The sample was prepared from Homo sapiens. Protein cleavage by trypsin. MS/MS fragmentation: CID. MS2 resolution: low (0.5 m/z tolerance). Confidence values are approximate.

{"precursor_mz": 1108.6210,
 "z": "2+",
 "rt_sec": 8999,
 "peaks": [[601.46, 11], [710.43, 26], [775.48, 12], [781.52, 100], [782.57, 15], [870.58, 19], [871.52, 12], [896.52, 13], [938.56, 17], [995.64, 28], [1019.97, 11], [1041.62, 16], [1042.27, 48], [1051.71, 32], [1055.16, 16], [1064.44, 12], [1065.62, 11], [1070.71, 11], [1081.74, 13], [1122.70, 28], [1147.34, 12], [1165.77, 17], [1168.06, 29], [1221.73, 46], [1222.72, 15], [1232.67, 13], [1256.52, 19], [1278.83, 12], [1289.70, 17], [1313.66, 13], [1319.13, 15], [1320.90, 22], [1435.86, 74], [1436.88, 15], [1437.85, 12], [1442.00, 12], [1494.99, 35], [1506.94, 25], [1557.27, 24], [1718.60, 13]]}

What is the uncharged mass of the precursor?
2215.227 Da; that is (m/z − 1.00728) times 2.

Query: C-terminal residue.
Arginine (R)

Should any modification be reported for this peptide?
Yes. On the peptide: a TMTpro tag on the N-terminus.

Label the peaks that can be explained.
| m/z | ion |
|---|---|
| 710.43 | y6 |
| 775.48 | b4 |
| 781.52 | y7 |
| 782.57 | y7 isotope |
| 896.52 | y8 |
| 938.56 | b5 |
| 995.64 | y9 |
| 1051.71 | b6 |
| 1122.70 | b7 |
| 1165.77 | y11 |
| 1221.73 | b8 |
| 1222.72 | b8 isotope |
| 1278.83 | y12 |
| 1320.90 | b9 |
| 1435.86 | b10 |
| 1436.88 | b10 isotope |
| 1442.00 | y13 |
| 1506.94 | b11 |

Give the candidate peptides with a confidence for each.
[+304.2071]-NINEYLAVVDAPPLDLR
Posterior probability: 99%

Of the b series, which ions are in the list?
b4, b5, b6, b7, b8, b9, b10 and b11.

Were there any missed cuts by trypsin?
It has none.

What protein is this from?
FAD-dependent oxidoreductase domain-containing protein 1 (FOXRED1, Q96CU9), residues 137 to 153.